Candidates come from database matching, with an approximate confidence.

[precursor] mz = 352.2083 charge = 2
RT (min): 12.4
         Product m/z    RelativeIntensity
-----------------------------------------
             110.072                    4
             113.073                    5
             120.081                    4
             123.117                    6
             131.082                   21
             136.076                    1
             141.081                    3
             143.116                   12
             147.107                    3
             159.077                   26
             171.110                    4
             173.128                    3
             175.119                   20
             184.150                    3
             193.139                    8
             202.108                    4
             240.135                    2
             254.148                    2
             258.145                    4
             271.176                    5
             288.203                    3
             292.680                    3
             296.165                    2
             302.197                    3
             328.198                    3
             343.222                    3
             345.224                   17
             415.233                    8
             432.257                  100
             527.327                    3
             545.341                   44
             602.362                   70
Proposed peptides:
* TGLSGLR 99%
PTMs: none
Precursor error: -0.6 ppm
Matched intensity: 83%
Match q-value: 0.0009
Order not shown by the fragments: none
Fragment assignments: 131.082 a2 | 159.077 b2 | 175.119 y1 | 240.135 int GLS-H2O | 254.148 b3-H2O | 258.145 int GLS | 271.176 y2-NH3 | 288.203 y2 | 292.680 y6-H2O++ | 328.198 y3-NH3 | 345.224 y3 | 415.233 y4-NH3 | 432.257 y4 | 527.327 y5-H2O | 545.341 y5 | 602.362 y6

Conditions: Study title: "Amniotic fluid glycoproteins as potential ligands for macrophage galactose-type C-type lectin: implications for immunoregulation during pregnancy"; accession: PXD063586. organism=Homo sapiens. The sample: material: amniotic fluid. The digest was prepared with trypsin. The instrument in this experiment was Orbitrap Exploris 480.